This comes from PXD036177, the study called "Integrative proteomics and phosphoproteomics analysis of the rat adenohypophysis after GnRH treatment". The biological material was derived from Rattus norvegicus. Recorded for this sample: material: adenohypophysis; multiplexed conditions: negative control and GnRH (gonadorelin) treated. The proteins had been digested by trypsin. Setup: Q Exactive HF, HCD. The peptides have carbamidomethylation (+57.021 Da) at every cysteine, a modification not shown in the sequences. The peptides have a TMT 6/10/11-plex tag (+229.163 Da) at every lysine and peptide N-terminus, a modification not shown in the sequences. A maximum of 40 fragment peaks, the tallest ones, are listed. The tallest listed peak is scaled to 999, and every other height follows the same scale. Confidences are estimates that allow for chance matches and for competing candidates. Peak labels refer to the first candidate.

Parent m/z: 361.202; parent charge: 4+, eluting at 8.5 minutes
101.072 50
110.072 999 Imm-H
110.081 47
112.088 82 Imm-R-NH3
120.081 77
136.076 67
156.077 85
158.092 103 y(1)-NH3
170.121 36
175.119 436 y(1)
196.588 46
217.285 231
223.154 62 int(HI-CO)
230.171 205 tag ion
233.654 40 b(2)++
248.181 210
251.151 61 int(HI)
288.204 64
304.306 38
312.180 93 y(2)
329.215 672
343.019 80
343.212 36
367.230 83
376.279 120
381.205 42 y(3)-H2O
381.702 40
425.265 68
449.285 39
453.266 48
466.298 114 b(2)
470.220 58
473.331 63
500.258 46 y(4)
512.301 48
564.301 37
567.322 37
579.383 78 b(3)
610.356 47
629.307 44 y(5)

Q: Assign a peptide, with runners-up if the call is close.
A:
1. VHIHPETSHR (confidence 0.98)

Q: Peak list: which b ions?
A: b2 and b3.

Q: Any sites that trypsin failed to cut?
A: No.

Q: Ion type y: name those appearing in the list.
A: y1, y2, y4 and y5.

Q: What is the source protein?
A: Regulator of telomere elongation helicase 1 (Rtel1, Q5RJZ1), residues 423 to 432.